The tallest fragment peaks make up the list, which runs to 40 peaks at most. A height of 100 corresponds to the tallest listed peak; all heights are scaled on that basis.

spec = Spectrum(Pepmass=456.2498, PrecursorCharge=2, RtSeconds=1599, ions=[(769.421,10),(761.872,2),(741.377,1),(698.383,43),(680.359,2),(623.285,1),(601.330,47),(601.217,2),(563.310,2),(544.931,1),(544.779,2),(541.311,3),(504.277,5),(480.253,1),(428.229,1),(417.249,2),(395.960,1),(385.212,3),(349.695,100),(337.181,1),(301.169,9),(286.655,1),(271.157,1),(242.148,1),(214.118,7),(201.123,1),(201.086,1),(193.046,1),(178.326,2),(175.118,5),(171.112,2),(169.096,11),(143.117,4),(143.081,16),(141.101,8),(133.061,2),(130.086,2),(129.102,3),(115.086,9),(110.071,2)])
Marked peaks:
- 115.086: a2
- 141.101: int. AP-CO
- 143.081: b2
- 169.096: int. AP
- 175.118: y1
- 201.123: int. SI
- 214.118: b3
- 301.169: y5(2+)
- 349.695: y6(2+)
- 385.212: y7(2+)
- 417.249: y3
- 504.277: y4
- 601.330: y5
- 698.383: y6
- 769.421: y7
Peptide: AAAPPSIER, 0.99
Modifications: none; Formula: C39H66N12O13; Intensity explained: 86%; Cleavages seen: 6 of 8; Measured neutral mass: 910.485 Da

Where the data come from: Organisms in this study: Yarrowia lipolytica and Rhodotorula toruloides. Recorded for this sample: strain: IFO0880; material: cells; method: label-free data-dependent acquisition, Orbitrap Fusion Lumos. Proteolytic enzyme: trypsin. Peptides were fragmented with HCD.